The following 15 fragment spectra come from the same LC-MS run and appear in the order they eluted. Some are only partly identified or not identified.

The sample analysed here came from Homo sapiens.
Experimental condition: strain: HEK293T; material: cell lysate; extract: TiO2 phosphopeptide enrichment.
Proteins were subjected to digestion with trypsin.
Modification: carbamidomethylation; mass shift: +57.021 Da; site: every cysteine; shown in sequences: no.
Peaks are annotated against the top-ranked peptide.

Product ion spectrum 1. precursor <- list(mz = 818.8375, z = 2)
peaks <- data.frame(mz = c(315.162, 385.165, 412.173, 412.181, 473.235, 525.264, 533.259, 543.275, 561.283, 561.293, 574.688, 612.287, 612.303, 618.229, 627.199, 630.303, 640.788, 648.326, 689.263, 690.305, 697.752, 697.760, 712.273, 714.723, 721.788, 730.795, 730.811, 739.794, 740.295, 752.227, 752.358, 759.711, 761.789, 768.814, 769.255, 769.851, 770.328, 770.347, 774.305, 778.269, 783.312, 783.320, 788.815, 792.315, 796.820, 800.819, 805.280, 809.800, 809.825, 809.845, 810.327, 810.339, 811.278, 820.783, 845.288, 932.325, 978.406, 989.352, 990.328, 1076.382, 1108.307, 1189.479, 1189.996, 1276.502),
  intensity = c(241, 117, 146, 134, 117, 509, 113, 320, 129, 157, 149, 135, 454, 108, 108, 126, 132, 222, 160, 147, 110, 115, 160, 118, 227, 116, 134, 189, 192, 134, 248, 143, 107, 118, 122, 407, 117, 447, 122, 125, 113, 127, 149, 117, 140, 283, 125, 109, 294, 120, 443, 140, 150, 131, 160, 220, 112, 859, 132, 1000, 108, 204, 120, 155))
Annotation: 845.288 y7 | 932.325 y8 | 989.352 y9 | 1076.382 y10 | 1189.479 y11 | 1276.502 y12 | 689.263 y13 2+ | 739.794 y14 2+ | 783.312 y15 2+ | 561.293 b6 | 648.326 b7 | 315.162 y3-H2O | 978.406 y10-H3PO4 | 730.795 y14-H2O 2+ | 774.305 y15-H2O 2+ | 543.275 b6-H2O | 630.303 b7-H2O | 769.851 parent-H3PO4 2+ | 809.825 parent-H2O 2+ | 810.327 parent-NH3 2+ | 740.295 y14 2+ isotope | 770.347 parent-H3PO4 2+ isotope
First choice: ASTTSLSGSDS(+79.97)ETEGK
How sure: uncertain, 55%
Runners-up: ASTTSLSGSDSET(+79.97)EGK - outside chance, 35%
The fragments leave the site open.

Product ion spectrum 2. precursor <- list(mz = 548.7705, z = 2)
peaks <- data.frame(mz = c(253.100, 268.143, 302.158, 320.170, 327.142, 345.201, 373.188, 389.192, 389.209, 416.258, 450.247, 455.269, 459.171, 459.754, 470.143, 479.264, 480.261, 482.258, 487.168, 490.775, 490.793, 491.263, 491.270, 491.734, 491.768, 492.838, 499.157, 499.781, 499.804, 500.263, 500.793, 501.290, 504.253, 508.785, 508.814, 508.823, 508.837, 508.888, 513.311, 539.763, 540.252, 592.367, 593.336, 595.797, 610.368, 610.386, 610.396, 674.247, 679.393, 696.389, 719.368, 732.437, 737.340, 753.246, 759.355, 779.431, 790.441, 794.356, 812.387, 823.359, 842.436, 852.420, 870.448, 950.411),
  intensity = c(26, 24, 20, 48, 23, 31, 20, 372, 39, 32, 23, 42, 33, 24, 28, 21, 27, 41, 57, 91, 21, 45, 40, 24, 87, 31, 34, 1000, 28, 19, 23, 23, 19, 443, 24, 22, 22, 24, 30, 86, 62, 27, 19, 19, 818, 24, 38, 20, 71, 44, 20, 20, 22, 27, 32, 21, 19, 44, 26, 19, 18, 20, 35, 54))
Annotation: 416.258 y3 | 513.311 y4 | 610.368 y5 | 320.170 b2 | 487.168 b3 | 794.356 b6 | 593.336 y5-NH3 | 679.393 y6-H3PO4 | 759.355 y6-H2O | 842.436 y7-H3PO4 | 302.158 b2-H2O | 470.143 b3-NH3 | 696.389 b6-H3PO4 | 459.171 a3 | 499.781 parent-H3PO4 2+ | 539.763 parent-H2O 2+ | 540.252 parent-NH3 2+
First choice: RYS(+79.97)PPIQR
How sure: secure, 99%

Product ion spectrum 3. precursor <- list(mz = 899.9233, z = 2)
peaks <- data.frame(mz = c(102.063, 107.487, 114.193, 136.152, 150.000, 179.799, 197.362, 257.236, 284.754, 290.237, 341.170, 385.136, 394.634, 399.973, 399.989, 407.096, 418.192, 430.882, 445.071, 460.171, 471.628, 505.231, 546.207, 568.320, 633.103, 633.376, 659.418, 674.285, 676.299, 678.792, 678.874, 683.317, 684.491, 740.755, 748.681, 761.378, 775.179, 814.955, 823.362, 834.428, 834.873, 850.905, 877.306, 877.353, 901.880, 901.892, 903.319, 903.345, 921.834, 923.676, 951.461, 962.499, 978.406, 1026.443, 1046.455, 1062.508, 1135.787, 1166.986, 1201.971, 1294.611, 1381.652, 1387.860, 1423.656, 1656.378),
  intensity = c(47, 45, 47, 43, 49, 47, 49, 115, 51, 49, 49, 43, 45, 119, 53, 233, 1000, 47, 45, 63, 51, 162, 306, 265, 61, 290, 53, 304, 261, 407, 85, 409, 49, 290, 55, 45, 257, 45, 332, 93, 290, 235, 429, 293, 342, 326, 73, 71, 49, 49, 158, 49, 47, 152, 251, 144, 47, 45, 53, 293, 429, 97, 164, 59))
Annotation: 505.231 y5 | 1026.443 y10 | 1381.652 y13 | 418.192 b3 | 1294.611 b11 | 1423.656 b12
First choice: RM(+15.99)NQARLGLGT(+79.97)EGSGR
How sure: favoured, 65%
Runners-up: RM(+15.99)NQARLGLGTEGS(+79.97)GR - outside chance, 25%
The fragments leave the site open.

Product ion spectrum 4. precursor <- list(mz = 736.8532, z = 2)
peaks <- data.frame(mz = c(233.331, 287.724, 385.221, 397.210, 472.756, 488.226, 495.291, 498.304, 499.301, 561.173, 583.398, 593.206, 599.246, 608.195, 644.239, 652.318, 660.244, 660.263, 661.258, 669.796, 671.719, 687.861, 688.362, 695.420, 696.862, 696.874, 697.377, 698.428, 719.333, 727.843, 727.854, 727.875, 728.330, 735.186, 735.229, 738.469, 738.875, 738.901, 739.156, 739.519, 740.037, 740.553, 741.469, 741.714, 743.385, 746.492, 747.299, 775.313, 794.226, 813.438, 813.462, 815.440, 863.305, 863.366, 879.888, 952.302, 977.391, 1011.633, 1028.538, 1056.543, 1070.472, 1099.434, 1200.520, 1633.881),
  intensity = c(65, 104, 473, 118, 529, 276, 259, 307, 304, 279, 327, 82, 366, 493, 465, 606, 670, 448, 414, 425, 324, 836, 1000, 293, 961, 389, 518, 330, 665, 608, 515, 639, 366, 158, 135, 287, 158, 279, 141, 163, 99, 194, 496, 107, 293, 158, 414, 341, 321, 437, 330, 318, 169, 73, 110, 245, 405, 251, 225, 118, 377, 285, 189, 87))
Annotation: 660.244 y4 | 385.221 b3 | 498.304 b4 | 698.428 b6 | 813.438 b7 | 1070.472 y8-H2O | 687.861 parent-H3PO4 2+ | 727.843 parent-H2O 2+ | 728.330 parent-NH3 2+ | 688.362 parent-H3PO4 2+ isotope
First choice: VRELISDNQY(+79.97)R
How sure: probable, 90%

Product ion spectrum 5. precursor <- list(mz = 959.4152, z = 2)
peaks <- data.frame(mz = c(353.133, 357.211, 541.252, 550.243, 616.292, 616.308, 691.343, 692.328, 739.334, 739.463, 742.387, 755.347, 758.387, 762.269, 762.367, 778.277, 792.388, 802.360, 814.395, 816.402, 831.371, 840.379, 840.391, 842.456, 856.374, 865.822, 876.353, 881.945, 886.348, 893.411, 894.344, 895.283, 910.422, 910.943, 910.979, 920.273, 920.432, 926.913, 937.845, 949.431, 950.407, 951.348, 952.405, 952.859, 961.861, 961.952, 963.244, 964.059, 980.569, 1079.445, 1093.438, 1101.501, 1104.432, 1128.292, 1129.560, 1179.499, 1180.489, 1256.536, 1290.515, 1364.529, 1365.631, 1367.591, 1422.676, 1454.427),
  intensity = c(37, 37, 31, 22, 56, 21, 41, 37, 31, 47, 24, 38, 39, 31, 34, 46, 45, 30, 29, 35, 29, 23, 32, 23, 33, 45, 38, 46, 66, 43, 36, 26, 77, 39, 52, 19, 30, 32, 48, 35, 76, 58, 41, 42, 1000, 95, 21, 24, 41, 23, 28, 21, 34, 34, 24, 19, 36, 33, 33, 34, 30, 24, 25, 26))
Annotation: 616.292 y5 | 814.395 y7 | 1179.499 y10 | 739.334 b7 | 840.391 b8 | 1104.432 b10 | 886.348 b16 2+ | 541.252 y10-H3PO4 2+ | 910.422 parent-H3PO4 2+ | 950.407 parent-H2O 2+
First choice: KGSLS(+79.97)SVTPS(+79.97)PTPENEK
How sure: outside chance, 30%
Runners-up: KGS(+79.97)LSSVTPS(+79.97)PTPENEK - outside chance, 25%; KGSLSS(+79.97)VTPS(+79.97)PTPENEK - outside chance, 25%
The fragments leave the site open.

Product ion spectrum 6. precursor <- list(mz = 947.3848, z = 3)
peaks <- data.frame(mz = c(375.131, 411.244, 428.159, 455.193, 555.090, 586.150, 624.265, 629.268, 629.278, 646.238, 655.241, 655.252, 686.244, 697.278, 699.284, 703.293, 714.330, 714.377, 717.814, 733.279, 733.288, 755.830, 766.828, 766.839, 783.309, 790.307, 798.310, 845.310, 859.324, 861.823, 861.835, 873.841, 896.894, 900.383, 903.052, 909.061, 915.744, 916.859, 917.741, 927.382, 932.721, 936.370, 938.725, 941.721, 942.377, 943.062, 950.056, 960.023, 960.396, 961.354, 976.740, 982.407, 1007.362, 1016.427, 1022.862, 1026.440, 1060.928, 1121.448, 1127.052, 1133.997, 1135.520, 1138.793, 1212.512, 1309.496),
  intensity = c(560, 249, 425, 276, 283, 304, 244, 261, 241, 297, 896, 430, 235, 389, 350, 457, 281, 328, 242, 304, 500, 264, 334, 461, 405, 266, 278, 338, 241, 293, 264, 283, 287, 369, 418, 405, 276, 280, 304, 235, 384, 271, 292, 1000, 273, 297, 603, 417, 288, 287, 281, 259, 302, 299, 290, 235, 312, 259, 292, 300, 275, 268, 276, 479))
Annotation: 1007.362 y9 | 1309.496 y12 | 655.241 y12 2+ | 733.288 y14 2+ | 861.835 y16 2+ | 982.407 y18 2+ | 375.131 b3 | 790.307 b7 | 455.193 y9-H3PO4 2+ | 646.238 y12-H2O 2+ | 916.859 y17-H2O 2+ | 1060.928 y20-NH3 2+ | 428.159 b4-H2O | 686.244 b6-NH3 | 859.324 b8-H2O | 941.721 parent-NH3 3+
First choice: ENMAQESSIQEQGVTSNTS(+79.97)DSESSSK
How sure: uncertain, 55%
Runners-up: ENMAQESSIQEQGVTSNT(+79.97)SDSESSSK - outside chance, 10%; ENMAQESSIQEQGVTS(+79.97)NTSDSESSSK - outside chance, 10%; ENMAQESSIQEQGVTSNTSDS(+79.97)ESSSK - outside chance, 5%
The fragments leave the site open.

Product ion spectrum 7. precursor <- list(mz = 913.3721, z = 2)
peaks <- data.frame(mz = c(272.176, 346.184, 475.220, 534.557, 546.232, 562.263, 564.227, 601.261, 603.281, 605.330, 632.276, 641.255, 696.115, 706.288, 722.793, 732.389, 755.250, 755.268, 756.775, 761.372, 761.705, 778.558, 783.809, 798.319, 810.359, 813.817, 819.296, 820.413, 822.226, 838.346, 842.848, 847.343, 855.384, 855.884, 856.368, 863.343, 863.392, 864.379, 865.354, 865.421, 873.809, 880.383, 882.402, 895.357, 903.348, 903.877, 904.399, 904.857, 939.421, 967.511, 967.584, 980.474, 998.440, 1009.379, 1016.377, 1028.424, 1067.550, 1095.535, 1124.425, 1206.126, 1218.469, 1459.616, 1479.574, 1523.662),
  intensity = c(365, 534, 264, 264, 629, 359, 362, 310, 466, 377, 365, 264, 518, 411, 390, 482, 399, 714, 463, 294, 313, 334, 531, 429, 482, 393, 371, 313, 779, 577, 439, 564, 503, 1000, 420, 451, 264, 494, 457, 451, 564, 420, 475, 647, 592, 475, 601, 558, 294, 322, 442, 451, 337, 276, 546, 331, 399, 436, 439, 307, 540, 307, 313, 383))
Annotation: 346.184 y3 | 475.220 y4 | 1016.377 y8 | 1218.469 y10 | 1479.574 y13 | 813.817 y14 2+ | 810.359 b9 | 998.440 b11 | 864.379 parent-H3PO4 2+ | 904.857 parent-NH3 2+
First choice: AAGFSSSTTSTS(+79.97)WEGNR
How sure: probable, 85%

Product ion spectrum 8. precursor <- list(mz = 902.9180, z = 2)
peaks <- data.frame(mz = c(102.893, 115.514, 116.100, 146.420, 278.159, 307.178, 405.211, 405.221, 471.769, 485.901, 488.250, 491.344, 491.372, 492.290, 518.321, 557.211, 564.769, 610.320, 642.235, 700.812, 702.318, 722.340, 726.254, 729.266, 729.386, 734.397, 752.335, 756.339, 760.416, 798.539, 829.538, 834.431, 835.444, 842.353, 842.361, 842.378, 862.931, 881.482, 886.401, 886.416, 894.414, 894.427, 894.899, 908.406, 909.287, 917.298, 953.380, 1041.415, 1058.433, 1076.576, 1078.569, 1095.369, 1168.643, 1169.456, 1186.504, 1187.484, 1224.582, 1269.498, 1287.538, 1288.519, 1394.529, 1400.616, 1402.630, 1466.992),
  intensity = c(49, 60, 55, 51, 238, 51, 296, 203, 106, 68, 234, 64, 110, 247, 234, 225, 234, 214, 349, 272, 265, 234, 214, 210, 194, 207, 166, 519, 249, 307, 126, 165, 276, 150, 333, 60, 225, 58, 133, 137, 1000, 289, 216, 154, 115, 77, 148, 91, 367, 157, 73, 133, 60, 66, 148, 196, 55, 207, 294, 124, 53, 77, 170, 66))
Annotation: 642.235 y4 | 729.266 y5 | 842.353 y6 | 1058.433 y8 | 1186.504 y9 | 1287.538 y10 | 1400.616 y11 | 700.812 y11 2+ | 405.211 b3 | 834.431 b7 | 1076.576 b9 | 953.380 y7-H2O | 1041.415 y8-NH3 | 1169.456 y9-NH3 | 756.339 y12-NH3 2+ | 729.386 b6-H2O | 894.414 parent-NH3 2+
First choice: YLQLTQSELSSY(+79.97)HR
How sure: secure, 99%

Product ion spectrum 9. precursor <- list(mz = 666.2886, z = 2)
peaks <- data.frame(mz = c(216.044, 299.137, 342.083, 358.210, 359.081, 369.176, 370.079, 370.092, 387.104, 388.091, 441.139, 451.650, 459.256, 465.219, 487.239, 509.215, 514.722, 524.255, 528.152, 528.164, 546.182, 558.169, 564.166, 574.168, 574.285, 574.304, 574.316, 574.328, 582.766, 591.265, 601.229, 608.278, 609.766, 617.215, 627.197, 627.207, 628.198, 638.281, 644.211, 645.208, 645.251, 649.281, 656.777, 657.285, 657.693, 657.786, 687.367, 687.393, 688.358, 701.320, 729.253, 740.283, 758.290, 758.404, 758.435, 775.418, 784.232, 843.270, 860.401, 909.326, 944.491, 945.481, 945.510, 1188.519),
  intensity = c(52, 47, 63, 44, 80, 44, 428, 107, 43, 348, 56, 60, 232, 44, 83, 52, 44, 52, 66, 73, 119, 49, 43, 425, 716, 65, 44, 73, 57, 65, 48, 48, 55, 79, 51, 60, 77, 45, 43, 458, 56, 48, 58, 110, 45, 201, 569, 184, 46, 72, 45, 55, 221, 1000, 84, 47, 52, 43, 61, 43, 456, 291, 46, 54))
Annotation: 358.210 y3 | 459.256 y4 | 574.285 y5 | 687.367 y6 | 758.404 y7 | 944.491 y8 | 388.091 b3 | 574.168 b4 | 645.208 b5 | 758.290 b6 | 370.079 b3-H2O | 627.197 b5-H2O | 740.283 b6-H2O | 617.215 a5 | 657.285 parent-H2O 2+ | 216.044 immonium Y(ph)
First choice: GSY(+79.97)WAIDTNPK
How sure: secure, 99%

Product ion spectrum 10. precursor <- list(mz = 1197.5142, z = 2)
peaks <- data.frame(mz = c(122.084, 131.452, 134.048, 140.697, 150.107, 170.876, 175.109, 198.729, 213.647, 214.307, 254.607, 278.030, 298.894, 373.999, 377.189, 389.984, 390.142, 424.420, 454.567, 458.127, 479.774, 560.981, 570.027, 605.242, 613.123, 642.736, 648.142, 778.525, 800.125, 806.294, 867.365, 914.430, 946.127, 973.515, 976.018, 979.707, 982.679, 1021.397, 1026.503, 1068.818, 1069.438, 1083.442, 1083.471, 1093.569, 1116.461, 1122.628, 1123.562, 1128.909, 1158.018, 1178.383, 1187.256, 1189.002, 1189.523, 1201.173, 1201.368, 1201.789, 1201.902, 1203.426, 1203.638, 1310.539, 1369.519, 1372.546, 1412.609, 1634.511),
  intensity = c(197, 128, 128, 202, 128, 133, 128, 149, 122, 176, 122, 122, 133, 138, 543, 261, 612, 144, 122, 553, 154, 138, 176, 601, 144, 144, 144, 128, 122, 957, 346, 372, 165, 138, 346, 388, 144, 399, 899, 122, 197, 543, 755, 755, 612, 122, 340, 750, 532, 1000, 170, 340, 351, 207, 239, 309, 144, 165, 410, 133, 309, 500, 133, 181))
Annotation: 390.142 y2 | 806.294 y6 | 1021.397 y9 | 1083.471 y19 2+ | 1026.503 b9 | 1123.562 b10 | 1189.002 parent-NH3 2+
First choice: IDFVAHDDIPYSSAGSDDVY(+79.97)K
How sure: probable, 90%

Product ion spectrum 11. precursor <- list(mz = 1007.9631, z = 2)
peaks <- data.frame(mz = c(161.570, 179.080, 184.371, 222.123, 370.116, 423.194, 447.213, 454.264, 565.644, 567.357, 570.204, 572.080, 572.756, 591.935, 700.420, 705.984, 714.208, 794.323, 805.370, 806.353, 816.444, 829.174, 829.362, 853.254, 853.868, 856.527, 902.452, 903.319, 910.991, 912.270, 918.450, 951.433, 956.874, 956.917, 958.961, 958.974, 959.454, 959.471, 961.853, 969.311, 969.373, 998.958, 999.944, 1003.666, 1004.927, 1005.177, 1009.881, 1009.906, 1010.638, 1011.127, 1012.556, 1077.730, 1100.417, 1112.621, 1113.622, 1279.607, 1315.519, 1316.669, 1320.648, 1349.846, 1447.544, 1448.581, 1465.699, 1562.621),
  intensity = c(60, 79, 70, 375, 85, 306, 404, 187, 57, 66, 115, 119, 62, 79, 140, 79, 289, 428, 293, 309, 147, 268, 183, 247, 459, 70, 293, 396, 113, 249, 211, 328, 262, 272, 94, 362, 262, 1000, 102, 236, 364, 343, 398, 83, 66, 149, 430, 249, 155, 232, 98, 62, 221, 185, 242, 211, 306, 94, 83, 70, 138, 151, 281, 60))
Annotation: 902.452 y8 | 1279.607 y11 | 951.433 y16 2+ | 423.194 b3 | 903.319 b7 | 1315.519 b11 | 454.264 b4-H3PO4 | 958.974 parent-H3PO4 2+ | 998.958 parent-H2O 2+
First choice: IKT(+79.97)EPSS(+79.97)PLSDPSDIIR
How sure: favoured, 65%
Runners-up: IKT(+79.97)EPS(+79.97)SPLSDPSDIIR - outside chance, 20%
The fragments leave the site open.

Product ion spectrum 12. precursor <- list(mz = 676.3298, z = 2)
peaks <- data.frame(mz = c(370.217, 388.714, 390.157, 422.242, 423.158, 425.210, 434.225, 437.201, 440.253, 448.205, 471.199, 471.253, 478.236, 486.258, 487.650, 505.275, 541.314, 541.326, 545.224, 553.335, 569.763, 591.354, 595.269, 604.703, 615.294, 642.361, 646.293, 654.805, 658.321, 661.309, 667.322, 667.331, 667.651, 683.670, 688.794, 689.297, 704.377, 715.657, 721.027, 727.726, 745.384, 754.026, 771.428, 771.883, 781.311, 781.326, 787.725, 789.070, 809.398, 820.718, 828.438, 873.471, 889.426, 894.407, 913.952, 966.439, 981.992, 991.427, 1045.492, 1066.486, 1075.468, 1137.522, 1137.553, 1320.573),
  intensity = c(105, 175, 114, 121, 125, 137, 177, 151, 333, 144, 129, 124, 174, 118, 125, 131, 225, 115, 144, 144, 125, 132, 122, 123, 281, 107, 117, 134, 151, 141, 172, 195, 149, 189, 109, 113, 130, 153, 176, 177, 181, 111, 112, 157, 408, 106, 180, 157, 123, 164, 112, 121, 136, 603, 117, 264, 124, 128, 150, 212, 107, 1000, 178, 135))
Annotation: 781.311 y5 | 894.407 y6 | 1066.486 y8 | 1137.522 y9 | 440.253 b5-H2O | 553.335 b6-H2O | 667.322 parent-H2O 2+
First choice: TIATALEY(+79.97)VYK
How sure: uncertain, 60%
Runners-up: TIATALEYVY(+79.97)K - outside chance, 30%
The fragments leave the site open.

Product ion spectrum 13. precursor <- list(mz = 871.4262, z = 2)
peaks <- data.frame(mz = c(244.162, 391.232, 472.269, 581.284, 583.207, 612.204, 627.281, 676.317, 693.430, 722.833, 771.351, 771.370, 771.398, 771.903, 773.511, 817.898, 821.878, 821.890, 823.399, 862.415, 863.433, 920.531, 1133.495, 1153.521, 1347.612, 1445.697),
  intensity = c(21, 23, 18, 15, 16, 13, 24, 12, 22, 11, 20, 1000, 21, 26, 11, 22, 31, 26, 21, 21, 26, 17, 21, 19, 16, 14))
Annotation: 244.162 y2 | 391.232 y3 | 1347.612 y11 | 722.833 y12 2+ | 771.370 y13 2+ | 821.890 y14 2+ | 581.284 b6 | 1133.495 b10-H2O | 862.415 parent-H2O 2+
First choice: VTPPEGY(+79.97)EVVTVFPK
How sure: probable, 95%

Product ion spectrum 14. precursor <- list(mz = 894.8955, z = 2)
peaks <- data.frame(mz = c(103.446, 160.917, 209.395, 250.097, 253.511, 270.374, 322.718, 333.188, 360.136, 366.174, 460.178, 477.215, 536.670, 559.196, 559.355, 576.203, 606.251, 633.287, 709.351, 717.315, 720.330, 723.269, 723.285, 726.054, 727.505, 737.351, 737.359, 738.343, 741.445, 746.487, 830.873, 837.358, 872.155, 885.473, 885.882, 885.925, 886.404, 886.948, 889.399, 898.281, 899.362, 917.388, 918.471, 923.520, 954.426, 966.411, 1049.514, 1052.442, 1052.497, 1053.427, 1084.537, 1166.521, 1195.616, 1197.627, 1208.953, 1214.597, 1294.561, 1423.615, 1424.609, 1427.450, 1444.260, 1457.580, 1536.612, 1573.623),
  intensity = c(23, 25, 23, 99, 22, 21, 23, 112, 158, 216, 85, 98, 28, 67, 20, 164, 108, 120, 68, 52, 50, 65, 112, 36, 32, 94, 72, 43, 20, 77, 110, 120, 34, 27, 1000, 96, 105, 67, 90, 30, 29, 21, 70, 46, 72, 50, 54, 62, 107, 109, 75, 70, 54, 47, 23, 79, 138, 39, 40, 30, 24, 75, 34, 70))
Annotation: 576.203 y4 | 723.269 y5 | 1052.442 y8 | 1294.561 y10 | 1423.615 y11 | 366.174 b3 | 737.351 b6 | 477.215 b8 2+ | 606.251 b5-H2O | 709.351 a6 | 885.882 parent-H2O 2+ | 1424.609 y11 isotope
First choice: EHVEEISELFY(+79.97)DAK
How sure: probable, 90%

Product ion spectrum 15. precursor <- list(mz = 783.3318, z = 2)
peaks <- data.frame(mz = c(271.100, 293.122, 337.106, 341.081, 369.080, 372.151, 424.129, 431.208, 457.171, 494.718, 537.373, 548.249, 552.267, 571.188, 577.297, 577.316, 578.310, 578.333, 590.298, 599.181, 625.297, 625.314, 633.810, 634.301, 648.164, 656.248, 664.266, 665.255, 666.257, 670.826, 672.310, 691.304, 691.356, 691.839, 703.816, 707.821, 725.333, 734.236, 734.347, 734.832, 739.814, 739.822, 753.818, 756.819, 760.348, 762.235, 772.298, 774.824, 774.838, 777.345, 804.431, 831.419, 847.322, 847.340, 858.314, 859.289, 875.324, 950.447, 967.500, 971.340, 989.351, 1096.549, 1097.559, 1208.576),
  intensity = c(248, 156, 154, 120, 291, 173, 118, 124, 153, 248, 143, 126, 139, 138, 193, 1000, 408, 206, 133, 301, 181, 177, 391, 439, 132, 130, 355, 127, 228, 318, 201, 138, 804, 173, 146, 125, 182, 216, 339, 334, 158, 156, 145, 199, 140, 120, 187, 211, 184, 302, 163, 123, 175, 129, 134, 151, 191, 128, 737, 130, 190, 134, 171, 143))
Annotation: 577.316 y4 | 691.356 y5 | 804.431 y6 | 967.500 y7 | 1096.549 y8 | 739.822 y11 2+ | 369.080 b3 | 599.181 b5 | 762.235 b6 | 875.324 b7 | 989.351 b8 | 590.298 y9-H2O 2+ | 633.810 y10-H3PO4 2+ | 271.100 b3-H3PO4 | 372.151 b4-H3PO4 | 664.266 b6-H3PO4 | 777.345 b7-H3PO4 | 971.340 b8-H2O | 341.081 a3 | 734.236 a6 | 847.322 a7 | 734.347 parent-H3PO4 2+ | 774.824 parent-NH3 2+ | 431.208 internal-PWF | 1097.559 y8 isotope
First choice: SNS(+79.97)TEYLNPWFK
How sure: favoured, 70%
Runners-up: SNST(+79.97)EYLNPWFK - outside chance, 15%
The fragments leave the site open.